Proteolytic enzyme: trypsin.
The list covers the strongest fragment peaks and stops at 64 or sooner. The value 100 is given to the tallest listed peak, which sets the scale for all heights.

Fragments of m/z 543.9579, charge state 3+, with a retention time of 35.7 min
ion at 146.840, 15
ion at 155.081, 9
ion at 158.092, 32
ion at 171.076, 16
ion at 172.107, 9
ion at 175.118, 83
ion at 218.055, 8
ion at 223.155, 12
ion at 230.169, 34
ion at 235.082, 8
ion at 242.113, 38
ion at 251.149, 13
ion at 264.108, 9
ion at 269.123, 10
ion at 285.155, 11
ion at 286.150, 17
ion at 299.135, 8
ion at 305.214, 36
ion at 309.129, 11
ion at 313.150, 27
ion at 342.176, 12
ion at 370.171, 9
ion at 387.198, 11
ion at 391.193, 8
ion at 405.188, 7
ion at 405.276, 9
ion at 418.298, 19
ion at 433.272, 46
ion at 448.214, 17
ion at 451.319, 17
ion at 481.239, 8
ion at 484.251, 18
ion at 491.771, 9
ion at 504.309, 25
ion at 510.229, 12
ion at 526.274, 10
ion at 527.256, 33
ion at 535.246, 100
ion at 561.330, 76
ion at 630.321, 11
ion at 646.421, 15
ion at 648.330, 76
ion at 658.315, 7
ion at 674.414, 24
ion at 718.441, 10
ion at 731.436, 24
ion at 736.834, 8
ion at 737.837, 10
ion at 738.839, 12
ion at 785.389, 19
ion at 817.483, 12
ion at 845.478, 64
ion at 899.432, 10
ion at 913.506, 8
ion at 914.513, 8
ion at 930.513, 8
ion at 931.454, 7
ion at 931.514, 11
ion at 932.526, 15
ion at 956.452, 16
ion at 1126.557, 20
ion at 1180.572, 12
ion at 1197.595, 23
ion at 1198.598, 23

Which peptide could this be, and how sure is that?
- (tmtpro)-QAGLGNHLSGSER, 99%

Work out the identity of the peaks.
y5 (535.246); y1 (175.118); b3 (561.330); y6 (648.330); b6 (845.478); b1 (433.272); intact tag (305.214); y1-NH3 (158.092); b2 (504.309); b5 (731.436); b4 (674.414); y12 isotope (1198.598); y12 (1197.595); y11 (1126.557); y7 (785.389); y2-H2O (286.150); y4 (448.214); y9 (956.452); a4 (646.421); internal HL (251.149); a6 (817.483); y12-NH3 (1180.572); internal HL-CO (223.155); internal GLGN (342.176); internal GNH (309.129); internal LGN (285.155); y6-H2O (630.321); y8 (899.432); a1 (405.276); b7 2+ (491.771); y3 (391.193)

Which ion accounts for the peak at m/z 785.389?
Ion y7 is the peak at m/z 785.389: the last 7 residues (HLSGSER), charge 1+.

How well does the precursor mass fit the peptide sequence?
The deviation from the calculated m/z of 543.9591 is -2.2 ppm.